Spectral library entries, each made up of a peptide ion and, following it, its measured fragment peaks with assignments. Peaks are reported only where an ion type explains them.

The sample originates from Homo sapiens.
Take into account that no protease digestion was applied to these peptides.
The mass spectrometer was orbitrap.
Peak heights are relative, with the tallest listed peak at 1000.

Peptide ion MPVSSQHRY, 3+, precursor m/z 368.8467
m/z: 110.071; intensity: 180; ion: imm H
m/z: 112.087; intensity: 33; ion: imm R-NH3
m/z: 136.076; intensity: 114; ion: imm Y
m/z: 169.133; intensity: 506; ion: PV-CO internal
m/z: 182.081; intensity: 31; ion: y1
m/z: 197.128; intensity: 97; ion: PV internal
m/z: 338.182; intensity: 72; ion: y2
m/z: 345.669; intensity: 54; ion: y5++
m/z: 440.188; intensity: 32; ion: SSQH internal
m/z: 458.215; intensity: 36; ion: y3-NH3
m/z: 475.241; intensity: 161; ion: y3
m/z: 586.272; intensity: 108; ion: y4-NH3
m/z: 603.299; intensity: 87; ion: y4
m/z: 690.332; intensity: 171; ion: y5
m/z: 759.353; intensity: 38; ion: y6-H2O
m/z: 760.335; intensity: 99; ion: y6-NH3
m/z: 777.363; intensity: 1000; ion: y6
m/z: 876.432; intensity: 317; ion: y7
Certainty: 0.99

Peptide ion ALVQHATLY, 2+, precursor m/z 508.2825
m/z: 110.071; intensity: 500; ion: imm H
m/z: 136.076; intensity: 789; ion: imm Y
m/z: 157.134; intensity: 1000; ion: a2
m/z: 182.081; intensity: 613; ion: y1
m/z: 185.128; intensity: 361; ion: b2
m/z: 365.193; intensity: 188; ion: VQH internal
m/z: 436.230; intensity: 98; ion: VQHA internal
m/z: 521.320; intensity: 115; ion: a5
m/z: 549.315; intensity: 127; ion: b5
m/z: 620.352; intensity: 168; ion: b6
m/z: 703.390; intensity: 209; ion: b7-H2O
m/z: 721.398; intensity: 136; ion: b7
Certainty: 0.99

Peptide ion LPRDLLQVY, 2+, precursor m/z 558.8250
m/z: 136.076; intensity: 724; ion: imm Y
m/z: 182.081; intensity: 361; ion: y1
m/z: 183.149; intensity: 155; ion: a2
m/z: 482.272; intensity: 214; ion: b4
m/z: 595.357; intensity: 495; ion: b5
m/z: 680.445; intensity: 560; ion: a6
m/z: 708.439; intensity: 894; ion: b6
m/z: 723.415; intensity: 187; ion: PRDLLQ internal
m/z: 808.504; intensity: 592; ion: a7
m/z: 836.499; intensity: 1000; ion: b7
Certainty: 0.99

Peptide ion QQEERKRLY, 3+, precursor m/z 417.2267
m/z: 136.076; intensity: 1000; ion: imm Y
m/z: 182.081; intensity: 589; ion: y1
m/z: 735.461; intensity: 114; ion: y5
m/z: 864.503; intensity: 379; ion: y6
m/z: 955.504; intensity: 113; ion: b7
m/z: 993.546; intensity: 305; ion: y7
m/z: 1068.583; intensity: 374; ion: b8
m/z: 1104.578; intensity: 511; ion: y8-NH3
m/z: 1121.605; intensity: 173; ion: y8
Certainty: 0.99